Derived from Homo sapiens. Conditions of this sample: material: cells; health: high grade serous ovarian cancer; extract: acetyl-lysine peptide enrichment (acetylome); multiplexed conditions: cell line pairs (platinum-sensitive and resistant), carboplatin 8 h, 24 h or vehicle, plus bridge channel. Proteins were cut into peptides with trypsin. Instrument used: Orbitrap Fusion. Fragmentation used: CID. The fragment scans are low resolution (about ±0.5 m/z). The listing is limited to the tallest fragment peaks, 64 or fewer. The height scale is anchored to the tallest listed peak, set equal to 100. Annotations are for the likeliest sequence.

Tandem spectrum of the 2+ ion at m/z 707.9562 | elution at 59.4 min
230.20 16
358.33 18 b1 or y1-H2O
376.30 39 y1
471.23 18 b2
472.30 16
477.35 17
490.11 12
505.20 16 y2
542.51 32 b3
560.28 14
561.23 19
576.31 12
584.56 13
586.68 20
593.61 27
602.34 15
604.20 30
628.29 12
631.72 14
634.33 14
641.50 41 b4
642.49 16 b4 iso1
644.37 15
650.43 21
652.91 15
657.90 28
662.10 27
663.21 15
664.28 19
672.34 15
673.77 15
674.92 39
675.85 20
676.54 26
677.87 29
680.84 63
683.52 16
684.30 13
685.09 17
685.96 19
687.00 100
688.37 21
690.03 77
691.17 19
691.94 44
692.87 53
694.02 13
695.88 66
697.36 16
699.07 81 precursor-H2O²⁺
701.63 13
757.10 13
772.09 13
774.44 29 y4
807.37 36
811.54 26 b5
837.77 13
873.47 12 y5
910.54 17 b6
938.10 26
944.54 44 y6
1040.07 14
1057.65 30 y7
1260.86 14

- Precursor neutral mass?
  1413.898 Da. Working: subtract the proton mass 1.00728 from the m/z, then multiply by 2.

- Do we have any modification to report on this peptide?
  Yes, list a TMT 6/10/11-plex tag on the N-terminus, acetylation on K5 and a TMT 6/10/11-plex tag on K8.

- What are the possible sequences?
  * (tmt)-QIAVK(ac)VEK(tmt) (prob. 99%)